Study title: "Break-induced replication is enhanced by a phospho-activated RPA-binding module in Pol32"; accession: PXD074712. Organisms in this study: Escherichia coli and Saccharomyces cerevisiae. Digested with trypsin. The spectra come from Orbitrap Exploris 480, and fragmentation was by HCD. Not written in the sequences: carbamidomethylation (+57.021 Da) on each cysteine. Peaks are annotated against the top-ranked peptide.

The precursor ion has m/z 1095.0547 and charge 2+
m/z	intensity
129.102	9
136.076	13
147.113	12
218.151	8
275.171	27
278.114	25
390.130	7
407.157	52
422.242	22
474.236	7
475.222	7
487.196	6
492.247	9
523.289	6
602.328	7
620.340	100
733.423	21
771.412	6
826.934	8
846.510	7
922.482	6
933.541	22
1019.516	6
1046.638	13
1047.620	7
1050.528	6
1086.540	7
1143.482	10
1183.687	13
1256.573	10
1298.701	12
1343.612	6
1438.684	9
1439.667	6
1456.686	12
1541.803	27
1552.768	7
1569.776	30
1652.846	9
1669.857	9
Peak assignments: 147.113 -> y1; 218.151 -> y2; 275.171 -> y3; 422.242 -> y4; 523.289 -> y5; 620.340 -> y6; 733.423 -> y7; 846.510 -> y8; 933.541 -> y9; 1046.638 -> y10; 1183.687 -> y11; 1298.701 -> y12; 1541.803 -> y14; 771.412 -> y14 2+; 1669.857 -> y15; 278.114 -> b2; 407.157 -> b3; 1143.482 -> b9; 1256.573 -> b10; 1343.612 -> b11; 1456.686 -> b12; 1569.776 -> b13; 129.102 -> y1-H2O; 602.328 -> y6-H2O; 1652.846 -> y15-NH3; 826.934 -> y15-NH3 2+; 390.130 -> b3-NH3; 1438.684 -> b12-H2O; 1439.667 -> b12-NH3; 1086.540 -> prec-NH3 2+; 474.236 -> internal PTFGA; 487.196 -> internal QGWD; 136.076 -> imm. Y
Top hit: YNEIQGWDHLSLLPTFGAK - 99%
Modifications: none | Calculated mass: 2188.0953 Da | Precursor mass error: -0.2 ppm | Share of listed intensity explained: 92% | Cleavages seen: 16 of 18 | Taxon: Saccharomyces cerevisiae | Observed mass: 2188.095 Da | Peptide ends: one end was not made by the enzyme | Order taken from the database: Y1-N2, G6-W7